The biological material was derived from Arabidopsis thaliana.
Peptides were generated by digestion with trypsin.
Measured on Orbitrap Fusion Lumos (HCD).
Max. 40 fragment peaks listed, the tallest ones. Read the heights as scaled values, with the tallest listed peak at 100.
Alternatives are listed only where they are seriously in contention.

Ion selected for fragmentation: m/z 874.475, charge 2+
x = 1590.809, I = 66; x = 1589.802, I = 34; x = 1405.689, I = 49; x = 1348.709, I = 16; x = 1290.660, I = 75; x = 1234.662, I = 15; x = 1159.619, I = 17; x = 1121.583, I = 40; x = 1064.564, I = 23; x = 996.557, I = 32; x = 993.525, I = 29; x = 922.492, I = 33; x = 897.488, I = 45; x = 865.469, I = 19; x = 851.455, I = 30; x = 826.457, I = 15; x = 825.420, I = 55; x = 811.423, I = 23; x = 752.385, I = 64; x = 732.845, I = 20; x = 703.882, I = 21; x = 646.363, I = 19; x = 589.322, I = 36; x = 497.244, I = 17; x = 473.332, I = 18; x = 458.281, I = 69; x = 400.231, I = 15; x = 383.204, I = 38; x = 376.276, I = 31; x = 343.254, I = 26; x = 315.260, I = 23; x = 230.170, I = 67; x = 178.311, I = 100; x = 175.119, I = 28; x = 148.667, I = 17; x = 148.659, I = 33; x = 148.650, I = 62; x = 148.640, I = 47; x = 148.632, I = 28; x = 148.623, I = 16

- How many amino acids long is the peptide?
  Residue count: 14.

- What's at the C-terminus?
  Arginine, R.

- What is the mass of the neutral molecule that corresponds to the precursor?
  M = (m/z − 1.00728) × 2 = 1746.935 Da.

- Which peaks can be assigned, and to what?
  175.119 = y1 +R | 400.231 = y3 +PQ | 826.457 = y8 | 897.488 = y9 +A | 996.557 = y10 +V | 1159.619 = y11 +Y | 1290.660 = y12 +M | 1405.689 = y13 +D | 343.254 = b1 +[TMT6plex]-L | 458.281 = b2 +D | 589.322 = b3 +M | 752.385 = b4 +Y | 851.455 = b5 +V | 922.492 = b6 +A | 993.525 = b7 +A | 1064.564 = b8 +A | 1121.583 = b9 +G | 1234.662 = b10 +I | 1348.709 = b11 +N | 383.204 = y3-NH3 | 497.244 = y4-NH3 | 315.260 = a1 | 865.469 = parent-H2O++ | 230.170 = cleaved tag

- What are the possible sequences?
  [TMT6plex]-LDMYVAAAGINPQR
Reliability: 99%

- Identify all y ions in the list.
  y1, y3, y8, y9, y10, y11, y12 and y13.

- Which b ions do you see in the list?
  b1, b2, b3, b4, b5, b6, b7, b8, b9, b10 and b11.